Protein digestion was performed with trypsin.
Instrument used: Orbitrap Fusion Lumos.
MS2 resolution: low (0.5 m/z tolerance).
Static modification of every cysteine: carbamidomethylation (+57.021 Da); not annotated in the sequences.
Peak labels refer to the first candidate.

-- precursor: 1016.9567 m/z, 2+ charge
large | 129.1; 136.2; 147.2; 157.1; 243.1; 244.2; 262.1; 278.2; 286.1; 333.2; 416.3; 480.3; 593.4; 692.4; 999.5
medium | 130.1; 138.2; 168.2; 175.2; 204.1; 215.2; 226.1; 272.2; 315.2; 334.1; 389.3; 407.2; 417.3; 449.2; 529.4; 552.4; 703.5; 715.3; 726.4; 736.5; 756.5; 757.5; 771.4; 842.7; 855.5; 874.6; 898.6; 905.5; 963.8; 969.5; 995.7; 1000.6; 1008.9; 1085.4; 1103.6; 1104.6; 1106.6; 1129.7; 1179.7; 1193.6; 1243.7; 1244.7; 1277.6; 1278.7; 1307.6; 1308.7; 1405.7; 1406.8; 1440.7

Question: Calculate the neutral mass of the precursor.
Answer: Result 2031.899 Da; calc: (m/z − 1.00728) × 2.

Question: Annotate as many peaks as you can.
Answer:
m/z 129.1: a(1)+
m/z 136.2: immonium Y
m/z 147.2: y(1)+
m/z 157.1: b(1)+
m/z 262.1: y(2)+
m/z 286.1: b(2)+
m/z 315.2: y(3)-H2O+
m/z 333.2: y(3)+
m/z 449.2: b(3)+
m/z 480.3: y(4)+
m/z 593.4: y(5)+
m/z 726.4: b(5)+
m/z 756.5: y(6)+
m/z 855.5: y(7)+
m/z 874.6: y(14)++
m/z 969.5: y(8)+
m/z 1106.6: y(9)+
m/z 1193.6: y(10)+
m/z 1277.6: b(10)+
m/z 1278.7: b(10)+ isotope
m/z 1307.6: y(11)+
m/z 1308.7: y(11)+ isotope
m/z 1440.7: b(11)+

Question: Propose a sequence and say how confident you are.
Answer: {"[Carbamyl]-LEYNYNSHNVYIM[Oxidation]ADK": 0.85}